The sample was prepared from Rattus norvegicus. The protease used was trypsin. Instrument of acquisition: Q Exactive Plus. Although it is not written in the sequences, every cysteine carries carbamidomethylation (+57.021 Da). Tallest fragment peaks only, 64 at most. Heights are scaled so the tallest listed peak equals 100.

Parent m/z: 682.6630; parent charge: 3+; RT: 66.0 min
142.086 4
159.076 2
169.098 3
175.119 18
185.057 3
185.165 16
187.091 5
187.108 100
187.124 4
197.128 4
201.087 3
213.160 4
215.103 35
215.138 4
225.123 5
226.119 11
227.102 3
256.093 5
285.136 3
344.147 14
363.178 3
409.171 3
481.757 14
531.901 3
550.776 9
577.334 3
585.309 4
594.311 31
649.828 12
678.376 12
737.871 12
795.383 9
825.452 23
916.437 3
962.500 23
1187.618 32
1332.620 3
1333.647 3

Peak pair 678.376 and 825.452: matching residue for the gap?
The residue matching the gap of 147.076 is phenylalanine (F), residue mass 147.068.

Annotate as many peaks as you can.
175.119: y1
577.334: y5
678.376: y6
825.452: y7
962.500: y8
481.757: y8^2+
1187.618: y10
594.311: y10^2+
737.871: y13^2+
795.383: y14^2+
916.437: y16^2+
215.103: b2
344.147: b3
585.309: y10-H2O^2+
649.828: y11-H2O^2+
187.108: a2
159.076: int SA
201.087: int AE
226.119: int PQ
227.102: int EP
285.136: int HF
363.178: int PQH

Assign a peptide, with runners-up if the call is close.
1) DVELDSAEPQHFTTTVTR (firm)